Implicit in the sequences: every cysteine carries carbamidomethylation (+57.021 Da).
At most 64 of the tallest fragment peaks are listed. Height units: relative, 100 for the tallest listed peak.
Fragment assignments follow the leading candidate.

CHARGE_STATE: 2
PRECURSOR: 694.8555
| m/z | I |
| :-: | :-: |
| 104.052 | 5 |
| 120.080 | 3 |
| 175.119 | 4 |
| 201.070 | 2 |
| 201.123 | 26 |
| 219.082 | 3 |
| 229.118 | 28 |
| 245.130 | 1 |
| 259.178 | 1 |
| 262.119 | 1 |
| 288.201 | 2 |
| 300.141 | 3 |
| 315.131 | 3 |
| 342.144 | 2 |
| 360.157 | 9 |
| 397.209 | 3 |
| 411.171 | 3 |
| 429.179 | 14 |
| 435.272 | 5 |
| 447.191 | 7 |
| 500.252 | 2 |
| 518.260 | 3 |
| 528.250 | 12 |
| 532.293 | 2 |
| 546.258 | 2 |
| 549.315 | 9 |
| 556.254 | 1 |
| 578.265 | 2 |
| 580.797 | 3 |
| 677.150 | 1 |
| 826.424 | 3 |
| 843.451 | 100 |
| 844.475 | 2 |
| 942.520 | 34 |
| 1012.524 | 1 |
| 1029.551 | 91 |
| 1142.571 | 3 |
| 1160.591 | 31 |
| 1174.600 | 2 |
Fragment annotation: immonium M (104.052), immonium F (120.080), y_1 (175.119), internal MS-H2O (201.070), a_2 (201.123), internal MS (219.082), b_2 (229.118), internal LM (245.130), internal FN (262.119), y_2 (288.201), b_3-H2O (342.144), b_3 (360.157), b_4-H2O (429.179), y_3 (435.272), b_4 (447.191), b_5-H2O (528.250), y_4-NH3 (532.293), b_5 (546.258), y_4 (549.315), internal FFNF (556.254), y_9++ (580.797), y_6-NH3 (826.424), y_6 (843.451), y_7 (942.520), y_8-NH3 (1012.524), y_8 (1029.551), y_9-H2O (1142.571), y_9 (1160.591)
Interpretation: DLMSVFFNFIR
Estimated probability: 99%
Formula: C66H97N15O16S
Theoretical neutral mass: 1387.6958 Da
Mass error: +0.4 ppm
Cleavages seen: 8 of 10
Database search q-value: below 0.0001

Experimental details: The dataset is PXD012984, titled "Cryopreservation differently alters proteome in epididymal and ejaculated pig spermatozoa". Organism(s): Sus scrofa domesticus. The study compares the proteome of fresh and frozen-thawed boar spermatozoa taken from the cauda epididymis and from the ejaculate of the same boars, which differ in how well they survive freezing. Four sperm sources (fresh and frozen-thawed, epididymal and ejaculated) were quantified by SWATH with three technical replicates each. Sample details: material: spermatozoa. Cleaved with trypsin. The spectra were recorded on TripleTOF 5600.